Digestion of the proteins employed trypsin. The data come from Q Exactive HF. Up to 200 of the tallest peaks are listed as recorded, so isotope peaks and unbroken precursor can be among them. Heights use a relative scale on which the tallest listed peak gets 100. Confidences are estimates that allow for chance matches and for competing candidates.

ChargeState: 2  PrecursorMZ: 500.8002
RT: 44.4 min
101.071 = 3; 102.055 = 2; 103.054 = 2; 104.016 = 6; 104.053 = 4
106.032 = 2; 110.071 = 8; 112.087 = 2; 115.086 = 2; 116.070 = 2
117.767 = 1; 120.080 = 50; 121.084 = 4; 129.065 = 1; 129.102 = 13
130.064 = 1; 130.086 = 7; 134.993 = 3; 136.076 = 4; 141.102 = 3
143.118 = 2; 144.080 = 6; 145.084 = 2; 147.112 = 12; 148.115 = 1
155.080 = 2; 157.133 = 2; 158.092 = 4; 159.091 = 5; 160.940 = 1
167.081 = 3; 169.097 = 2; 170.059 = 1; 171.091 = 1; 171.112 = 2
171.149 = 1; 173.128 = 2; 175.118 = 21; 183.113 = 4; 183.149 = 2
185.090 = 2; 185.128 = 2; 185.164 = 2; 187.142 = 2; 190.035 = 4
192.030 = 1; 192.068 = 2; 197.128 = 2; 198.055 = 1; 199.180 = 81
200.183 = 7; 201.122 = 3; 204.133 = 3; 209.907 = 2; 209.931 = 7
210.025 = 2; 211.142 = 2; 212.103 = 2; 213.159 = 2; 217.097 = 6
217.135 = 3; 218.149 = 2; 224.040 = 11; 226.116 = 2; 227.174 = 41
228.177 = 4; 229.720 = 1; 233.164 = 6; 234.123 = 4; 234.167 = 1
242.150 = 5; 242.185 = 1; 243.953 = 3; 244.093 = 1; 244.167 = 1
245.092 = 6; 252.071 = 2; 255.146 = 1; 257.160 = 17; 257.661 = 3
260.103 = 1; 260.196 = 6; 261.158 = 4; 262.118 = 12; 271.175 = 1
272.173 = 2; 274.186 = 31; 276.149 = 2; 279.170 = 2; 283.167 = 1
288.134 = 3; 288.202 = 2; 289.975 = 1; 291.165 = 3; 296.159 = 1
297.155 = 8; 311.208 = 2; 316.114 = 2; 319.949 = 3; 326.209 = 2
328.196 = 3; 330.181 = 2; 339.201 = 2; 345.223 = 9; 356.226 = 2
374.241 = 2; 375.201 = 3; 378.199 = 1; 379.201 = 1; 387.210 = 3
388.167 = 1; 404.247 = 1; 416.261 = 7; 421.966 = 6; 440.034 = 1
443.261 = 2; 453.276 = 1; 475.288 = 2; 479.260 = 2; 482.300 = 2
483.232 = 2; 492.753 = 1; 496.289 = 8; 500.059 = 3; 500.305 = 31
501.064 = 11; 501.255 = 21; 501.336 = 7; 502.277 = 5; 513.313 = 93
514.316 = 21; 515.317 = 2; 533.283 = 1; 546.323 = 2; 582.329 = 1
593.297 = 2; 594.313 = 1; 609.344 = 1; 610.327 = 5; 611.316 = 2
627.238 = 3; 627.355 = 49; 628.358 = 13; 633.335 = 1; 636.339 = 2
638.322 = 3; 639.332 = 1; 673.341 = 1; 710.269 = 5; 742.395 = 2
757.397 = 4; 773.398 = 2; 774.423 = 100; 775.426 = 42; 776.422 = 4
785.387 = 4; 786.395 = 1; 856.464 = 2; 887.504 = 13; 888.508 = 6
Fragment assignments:
y1 +R 175.118
y2 +L 288.202
y3 +G 345.223
y4 +A 416.261
y5 +P 513.313
y5^2 257.160
y6 +N 627.355
y7 +F 774.423
y8 +L 887.504
b2 +LL 227.174
b3 +F 374.241
y1-NH3 158.092
y2-NH3 271.175
y3-NH3 328.196
y5-NH3 496.289
y6-NH3 610.327
y7-NH3 757.397
y7-NH3^2 379.201
a2 199.180
internal AG-CO 101.071
internal AG 129.065
internal PA-CO 141.102
internal GL-CO 143.118
internal PA 169.097
internal GL 171.112
internal NP 212.103
internal PAG 226.116
internal LF-CO 233.164
internal FN-CO 234.123
internal AGL 242.150
internal LF 261.158
internal FN 262.118
internal PAGL 339.201
internal LFN 375.201
Imm-R-NH3 112.087
Imm-F 120.080
Imm-F isotope 121.084
a2 isotope 200.183
b2 isotope 228.177
internal LF-CO isotope 234.167
y5^2 isotope 257.661
y5 isotope 514.316
y5 2nd isotope 515.317
y6 isotope 628.358
y7 isotope 775.426
y8 isotope 888.508
Matches:
1) LLFNPAGLR (confidence 99%)
Formula: C47H77N13O11
Calculated mass: 999.5866 Da
Error: -0.7 ppm
Explained intensity: 63%
Bonds covered: 8 of 8
Measured neutral mass: 999.586 Da
Stretches of unproven order: none